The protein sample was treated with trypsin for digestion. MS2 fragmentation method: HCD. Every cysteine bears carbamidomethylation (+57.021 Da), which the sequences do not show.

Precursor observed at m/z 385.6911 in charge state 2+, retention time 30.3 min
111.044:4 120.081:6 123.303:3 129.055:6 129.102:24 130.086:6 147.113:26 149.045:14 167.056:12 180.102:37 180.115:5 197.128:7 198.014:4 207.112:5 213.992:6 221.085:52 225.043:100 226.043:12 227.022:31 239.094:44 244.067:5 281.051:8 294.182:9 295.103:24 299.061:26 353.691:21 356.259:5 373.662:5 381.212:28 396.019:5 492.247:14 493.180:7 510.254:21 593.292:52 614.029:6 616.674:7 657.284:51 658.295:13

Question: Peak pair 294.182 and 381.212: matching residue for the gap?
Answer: Gap: 87.030 | Match: serine (S) | Residue mass: 87.032

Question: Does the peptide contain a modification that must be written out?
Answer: Yes; oxidation on M2.

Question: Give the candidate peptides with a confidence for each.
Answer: IM[Oxidation]ESFK 99%

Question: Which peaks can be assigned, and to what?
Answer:
120.081,Imm-F
129.102,y1-H2O+
130.086,y1-NH3+
147.113,y1+
197.128,b2-CH4SO+
294.182,y2+
353.691,p-CH4SO++
381.212,y3+
492.247,y4-H2O+
510.254,y4+
593.292,y5-CH4SO+
657.284,y5+

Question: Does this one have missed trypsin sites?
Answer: It has none.

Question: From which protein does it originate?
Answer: Sodium/potassium-transporting ATPase subunit alpha-1 (ATP1A1, P05023), residues 157 to 162 (shared; other genes: 2).

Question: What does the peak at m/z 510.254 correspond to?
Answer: Ion: y4+. m/z: 510.254. Corresponds to the last 4 residues (ESFK), charge 1+.

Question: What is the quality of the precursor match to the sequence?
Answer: We calculate m/z 385.6913, so the error is -0.5 ppm.